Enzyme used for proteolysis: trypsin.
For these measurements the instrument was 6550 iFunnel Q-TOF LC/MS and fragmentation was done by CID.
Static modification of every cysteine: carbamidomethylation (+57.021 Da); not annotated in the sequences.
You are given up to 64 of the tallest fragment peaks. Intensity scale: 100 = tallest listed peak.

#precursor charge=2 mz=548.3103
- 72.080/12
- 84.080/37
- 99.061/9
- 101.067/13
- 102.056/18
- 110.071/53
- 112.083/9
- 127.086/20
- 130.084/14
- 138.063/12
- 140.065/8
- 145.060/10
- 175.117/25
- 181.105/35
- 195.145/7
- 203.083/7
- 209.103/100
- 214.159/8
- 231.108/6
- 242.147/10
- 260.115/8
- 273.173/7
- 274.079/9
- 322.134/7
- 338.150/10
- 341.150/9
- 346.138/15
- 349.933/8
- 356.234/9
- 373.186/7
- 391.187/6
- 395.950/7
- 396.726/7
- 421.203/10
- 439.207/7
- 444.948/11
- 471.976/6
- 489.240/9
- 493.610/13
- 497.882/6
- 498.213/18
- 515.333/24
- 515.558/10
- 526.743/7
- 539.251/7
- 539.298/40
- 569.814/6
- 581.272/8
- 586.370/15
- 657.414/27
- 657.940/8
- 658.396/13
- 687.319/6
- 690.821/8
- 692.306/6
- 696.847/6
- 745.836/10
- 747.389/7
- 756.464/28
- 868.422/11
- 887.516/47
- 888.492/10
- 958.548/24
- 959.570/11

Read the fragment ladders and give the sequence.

A precursor at m/z 548.3103 with charge 2+ means a neutral mass of 1094.606 Da.

For the y series, read from the C-terminus and start from water plus a proton (19.018):
y1 175.117: +156.099 = R
y? 515.333: +340.216 = an unread stretch
y? 586.370: +71.037 = A
y? 657.414: +71.044 = A
y? 756.464: +99.050 = V
y? 887.516: +131.052 = M
y? 958.548: +71.032 = A
Beyond the last y ion, up to the whole peptide (MH+): 137.07 = H

b ladder, starting at 1.007 for a proton, read from the N-terminus:
b2 209.103: +208.096 = a gap consistent with A + H
b4 439.207: +230.104 = a gap consistent with E + T, or M + V

That gives HAMVAA[gap 340.216]R; these steps do not settle the rest.

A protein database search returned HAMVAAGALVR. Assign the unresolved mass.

340.216 = GALV (calculated 340.211)
Total: 1094.602 Da calculated, 1094.606 Da from the precursor.

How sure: 0.99
Peak identities: {"209.103": "b2", "110.071": "imm H", "887.516": "y9", "539.298": "prec-H2O²⁺", "181.105": "a2", "756.464": "y8", "657.414": "y7", "175.117": "y1", "958.548": "y10", "515.333": "y5", "586.370": "y6", "72.080": "imm V", "421.203": "b4-H2O", "439.207": "b4", "322.134": "b3-H2O", "203.083": "int(AM)"}